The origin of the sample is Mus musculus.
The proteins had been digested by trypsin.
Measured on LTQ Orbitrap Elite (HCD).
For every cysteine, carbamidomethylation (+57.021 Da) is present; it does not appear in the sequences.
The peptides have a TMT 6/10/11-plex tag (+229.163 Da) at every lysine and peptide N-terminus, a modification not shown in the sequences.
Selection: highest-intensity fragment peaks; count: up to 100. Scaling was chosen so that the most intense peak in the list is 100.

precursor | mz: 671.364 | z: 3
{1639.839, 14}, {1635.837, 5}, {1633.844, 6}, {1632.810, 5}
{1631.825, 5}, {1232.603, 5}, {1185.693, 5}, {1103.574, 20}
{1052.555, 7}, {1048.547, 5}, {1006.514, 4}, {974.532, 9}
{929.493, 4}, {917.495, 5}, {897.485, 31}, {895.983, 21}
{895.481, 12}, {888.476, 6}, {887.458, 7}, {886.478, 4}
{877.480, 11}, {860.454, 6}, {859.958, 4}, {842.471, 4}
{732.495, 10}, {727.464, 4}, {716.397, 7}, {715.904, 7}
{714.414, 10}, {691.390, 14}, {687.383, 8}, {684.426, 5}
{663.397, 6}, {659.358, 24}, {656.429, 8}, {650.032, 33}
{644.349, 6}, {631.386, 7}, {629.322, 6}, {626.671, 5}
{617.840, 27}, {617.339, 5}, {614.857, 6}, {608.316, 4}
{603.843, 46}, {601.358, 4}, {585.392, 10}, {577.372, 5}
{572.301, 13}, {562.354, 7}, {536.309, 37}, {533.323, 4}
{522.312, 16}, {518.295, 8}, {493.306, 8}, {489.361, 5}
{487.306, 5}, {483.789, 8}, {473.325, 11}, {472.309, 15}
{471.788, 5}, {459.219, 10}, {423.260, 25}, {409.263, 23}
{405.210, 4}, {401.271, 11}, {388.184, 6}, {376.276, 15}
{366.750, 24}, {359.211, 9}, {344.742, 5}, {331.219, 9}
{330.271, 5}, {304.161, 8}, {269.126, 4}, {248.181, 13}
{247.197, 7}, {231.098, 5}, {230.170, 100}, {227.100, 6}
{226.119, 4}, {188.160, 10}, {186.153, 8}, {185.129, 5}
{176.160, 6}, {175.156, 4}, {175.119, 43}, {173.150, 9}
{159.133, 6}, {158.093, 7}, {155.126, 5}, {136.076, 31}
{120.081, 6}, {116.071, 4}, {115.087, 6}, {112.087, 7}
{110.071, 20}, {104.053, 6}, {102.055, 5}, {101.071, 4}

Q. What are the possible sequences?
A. EKEPEYM(ox)LLTER
Assignment confidence: almost certain

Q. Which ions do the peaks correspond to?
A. [(102.055, "imm(E)"), (104.053, "imm(M)"), (112.087, "imm(R-NH3)"), (136.076, "imm(Y)"), (158.093, "y1-NH3"), (175.119, "y1"), (230.170, "whole tag"), (304.161, "y2"), (331.219, "a1"), (359.211, "b1"), (388.184, "y3-NH3"), (405.210, "y3"), (423.260, "b3^2+"), (471.788, "b4^2+"), (518.295, "y4"), (536.309, "b5^2+"), (617.840, "b6^2+"), (650.032, "parent-CH4SO^3+"), (714.414, "y6-CH4SO"), (877.480, "y7-CH4SO"), (1103.574, "y9-CH4SO")]

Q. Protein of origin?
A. Double-stranded RNA-binding protein Staufen homolog 1 (Stau1, Q9Z108), residues 210 to 221.

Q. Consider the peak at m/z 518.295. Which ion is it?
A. That peak, m/z 518.295, is y4: the last 4 residues (LTER), charge 1+.